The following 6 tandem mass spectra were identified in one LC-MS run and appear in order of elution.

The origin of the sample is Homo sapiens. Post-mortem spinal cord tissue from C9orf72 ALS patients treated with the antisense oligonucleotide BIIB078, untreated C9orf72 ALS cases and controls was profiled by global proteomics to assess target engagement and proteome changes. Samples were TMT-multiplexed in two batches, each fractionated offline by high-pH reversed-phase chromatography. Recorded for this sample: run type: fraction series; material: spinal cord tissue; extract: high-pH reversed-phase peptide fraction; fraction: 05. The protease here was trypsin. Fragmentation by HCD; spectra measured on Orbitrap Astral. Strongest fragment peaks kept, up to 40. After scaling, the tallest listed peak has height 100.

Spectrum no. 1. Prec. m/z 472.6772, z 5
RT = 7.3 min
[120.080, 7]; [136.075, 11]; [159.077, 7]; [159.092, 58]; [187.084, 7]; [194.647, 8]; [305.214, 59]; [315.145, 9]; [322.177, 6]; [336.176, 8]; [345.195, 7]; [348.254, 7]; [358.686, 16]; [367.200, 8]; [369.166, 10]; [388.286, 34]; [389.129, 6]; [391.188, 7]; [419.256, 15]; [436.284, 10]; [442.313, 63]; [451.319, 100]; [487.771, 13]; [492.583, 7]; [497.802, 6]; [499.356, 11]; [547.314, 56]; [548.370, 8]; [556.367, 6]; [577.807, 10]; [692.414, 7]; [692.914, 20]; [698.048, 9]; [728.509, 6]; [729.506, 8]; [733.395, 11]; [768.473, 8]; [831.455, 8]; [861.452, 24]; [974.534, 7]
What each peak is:
159.077 int SA
159.092 immonium W
305.214 cleaved tag
315.145 int QW
389.129 int SADD
419.256 b1+
442.313 y2++
451.319 y1+
547.314 b2+
556.367 y4++
692.914 y7++
733.395 b3+
861.452 b4+
974.534 b5+
Peptide candidates:
1. [+304.2071]-NQWQLSADDLK[+304.2071]K[+304.2071] with an M+1 precursor, probability 99%
Chemical formula: C87[13C]21H175N21[15N]6O30
Calculated monoisotopic mass: 2357.3525 Da
Share of listed intensity explained: 64%
Precursor neutral mass: 2358.350 Da (M+1 peak)

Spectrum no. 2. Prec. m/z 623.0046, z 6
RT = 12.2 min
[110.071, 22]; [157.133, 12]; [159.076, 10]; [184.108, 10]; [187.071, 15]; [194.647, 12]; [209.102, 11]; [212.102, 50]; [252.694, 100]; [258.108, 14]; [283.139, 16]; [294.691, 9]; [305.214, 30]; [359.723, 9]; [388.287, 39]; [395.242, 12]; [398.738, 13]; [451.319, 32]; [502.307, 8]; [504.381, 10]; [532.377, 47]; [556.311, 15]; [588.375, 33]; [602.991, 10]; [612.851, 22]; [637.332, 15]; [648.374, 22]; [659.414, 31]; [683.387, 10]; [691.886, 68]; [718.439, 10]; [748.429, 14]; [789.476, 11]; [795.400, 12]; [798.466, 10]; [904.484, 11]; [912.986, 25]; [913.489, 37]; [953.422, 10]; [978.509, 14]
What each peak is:
110.071 immonium H
159.076 int SA
184.108 int PN-CO
187.071 int AD
209.102 int AH
212.102 int PN
258.108 int ADA
283.139 int PNA
294.691 y2++
305.214 cleaved tag
359.723 b4++
395.242 b5++
398.738 y4++
451.319 y1+
502.307 b7++
504.381 a2+
532.377 b2+
556.311 y7++
588.375 y2+
612.851 y8++
648.374 y9++
659.414 y3+
691.886 y10++
718.439 b4+
748.429 b12++
789.476 b5+
904.484 b15-NH3++
912.986 b15++
913.489 b15++ isotope
978.509 b16++
Peptide candidates:
1. K[+304.2071]VADALTNAVAHVDDMPNALSALSDLHAHK[+304.2071], probability 90%
2. [+304.2071]-KVADALTNAVAHVDDMPNALSALSDLHAHK[+304.2071], probability 5%
Too few site-determining ions to place the modification firmly.
Chemical formula: C150[13C]14H268N42[15N]4O50S
Calculated monoisotopic mass: 3731.9914 Da
Share of listed intensity explained: 73%
Precursor neutral mass: 3731.984 Da

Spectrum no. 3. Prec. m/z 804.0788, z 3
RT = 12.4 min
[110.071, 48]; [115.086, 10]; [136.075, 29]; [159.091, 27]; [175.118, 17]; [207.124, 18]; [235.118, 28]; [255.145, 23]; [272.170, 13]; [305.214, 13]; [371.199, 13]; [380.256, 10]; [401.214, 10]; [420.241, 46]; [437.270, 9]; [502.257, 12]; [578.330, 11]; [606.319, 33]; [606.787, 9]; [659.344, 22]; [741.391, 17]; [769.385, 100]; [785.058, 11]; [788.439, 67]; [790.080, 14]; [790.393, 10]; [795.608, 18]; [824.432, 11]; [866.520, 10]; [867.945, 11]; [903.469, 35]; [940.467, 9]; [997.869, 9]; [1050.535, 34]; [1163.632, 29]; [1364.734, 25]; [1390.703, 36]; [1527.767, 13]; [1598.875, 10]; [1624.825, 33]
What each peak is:
110.071 immonium H
136.075 immonium Y
159.091 immonium W
175.118 y1+
207.124 int PH-CO
235.118 int PH
255.145 y2-NH3+
272.170 y2+
305.214 cleaved tag
420.241 b1+
502.257 b5++
578.330 a2+
606.319 b2+
741.391 a3+
769.385 b3+
788.439 y7+
903.469 y8+
1050.535 y9+
1163.632 y10+
Peptide candidates:
1. [+304.2071]-DWYPHSRLFDQAFGLPR with an M+1 precursor, probability 90%
Chemical formula: C107[13C]7H162N28[15N]2O28
Calculated monoisotopic mass: 2408.2350 Da
Share of listed intensity explained: 66%
Precursor neutral mass: 2409.215 Da (M+1 peak)

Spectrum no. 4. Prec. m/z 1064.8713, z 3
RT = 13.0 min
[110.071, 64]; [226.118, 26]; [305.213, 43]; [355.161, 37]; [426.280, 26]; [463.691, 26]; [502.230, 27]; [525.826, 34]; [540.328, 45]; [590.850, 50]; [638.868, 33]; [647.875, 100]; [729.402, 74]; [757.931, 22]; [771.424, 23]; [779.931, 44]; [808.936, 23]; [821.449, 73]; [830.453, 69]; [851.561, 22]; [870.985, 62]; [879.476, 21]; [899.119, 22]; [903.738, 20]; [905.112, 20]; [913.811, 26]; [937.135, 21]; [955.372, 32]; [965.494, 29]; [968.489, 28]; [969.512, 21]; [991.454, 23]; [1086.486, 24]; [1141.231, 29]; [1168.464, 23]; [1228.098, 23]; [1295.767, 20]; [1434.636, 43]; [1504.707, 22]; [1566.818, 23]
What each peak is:
110.071 immonium H
226.118 int PQ
305.213 cleaved tag
355.161 int PQE
426.280 b2++
502.230 int PQEF
540.328 b4++
590.850 b5++
638.868 b6-H2O++
647.875 b6++
729.402 b7++
771.424 b8-NH3++
779.931 b8++
821.449 b9-H2O++
830.453 b9++
851.561 b2+
870.985 b10-H2O++
1434.636 y12+
Peptide candidates:
1. [+304.2071]-K[+304.2071]NPMTNYTTVPQEFMDHSISPF, probability 90%
Chemical formula: C131[13C]14H220N30[15N]4O42S2
Calculated monoisotopic mass: 3191.5917 Da
Share of listed intensity explained: 62%
Precursor neutral mass: 3191.592 Da
Cleavage: one end was not made by the enzyme

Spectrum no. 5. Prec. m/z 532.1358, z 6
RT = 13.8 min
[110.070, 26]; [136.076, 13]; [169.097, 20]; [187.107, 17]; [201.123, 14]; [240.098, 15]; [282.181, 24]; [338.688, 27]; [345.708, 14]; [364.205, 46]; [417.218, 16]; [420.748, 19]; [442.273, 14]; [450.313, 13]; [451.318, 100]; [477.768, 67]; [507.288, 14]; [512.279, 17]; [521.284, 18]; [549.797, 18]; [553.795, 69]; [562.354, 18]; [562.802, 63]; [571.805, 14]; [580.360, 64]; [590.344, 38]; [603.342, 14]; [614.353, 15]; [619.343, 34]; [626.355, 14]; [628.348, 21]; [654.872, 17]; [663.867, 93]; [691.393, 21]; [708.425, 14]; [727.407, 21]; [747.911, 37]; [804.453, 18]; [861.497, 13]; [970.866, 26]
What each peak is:
110.070 immonium H
169.097 int AP
187.107 int SV
201.123 int IS
282.181 int IAP
345.708 y3-H2O++
364.205 b4++
420.748 b5++
451.318 y1+
477.768 b6++
512.279 b7-H2O++
521.284 b7++
562.354 a3+
562.802 b8-H2O++
571.805 b8++
580.360 y2+
590.344 b3+
619.343 b9-H2O++
628.348 b9++
663.867 b10++
691.393 y3-NH3+
708.425 y3+
727.407 b4+
747.911 b12++
804.453 b13++
Peptide candidates:
1. [+304.2071]-AVDHINSTIAPALISSGLSVVEQEK[+304.2071] with an M+1 precursor, probability 99%
Chemical formula: C128[13C]14H238N32[15N]4O45
Calculated monoisotopic mass: 3185.7793 Da
Share of listed intensity explained: 74%
Precursor neutral mass: 3186.771 Da (M+1 peak)

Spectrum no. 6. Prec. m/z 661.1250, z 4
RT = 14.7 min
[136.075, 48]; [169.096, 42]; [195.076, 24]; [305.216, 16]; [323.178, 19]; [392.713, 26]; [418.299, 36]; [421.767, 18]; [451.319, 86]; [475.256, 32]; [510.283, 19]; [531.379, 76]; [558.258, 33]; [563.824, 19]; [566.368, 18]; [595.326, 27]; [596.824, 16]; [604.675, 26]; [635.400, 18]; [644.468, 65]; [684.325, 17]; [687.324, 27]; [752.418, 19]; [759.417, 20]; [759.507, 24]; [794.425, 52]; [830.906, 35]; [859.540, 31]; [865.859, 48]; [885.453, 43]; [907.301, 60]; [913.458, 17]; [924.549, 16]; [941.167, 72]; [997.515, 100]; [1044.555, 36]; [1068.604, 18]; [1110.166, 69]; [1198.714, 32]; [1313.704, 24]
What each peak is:
136.075 immonium Y
305.216 cleaved tag
418.299 b1+
451.319 y1+
531.379 b2+
644.468 b3+
759.507 b4+
794.425 y4-NH3+
924.549 y5+
1313.704 y8+
Peptide candidates:
1. [+304.2071]-ILIDTGEPAIPEYISC[+57.0215]LK[+304.2071] with an M+1 precursor, probability 85%
2. another sequence or form, probability 15%
Chemical formula: C108[13C]14H200N22[15N]4O35S
Calculated monoisotopic mass: 2639.4741 Da
Share of listed intensity explained: 31%
Precursor neutral mass: 2640.471 Da (M+1 peak)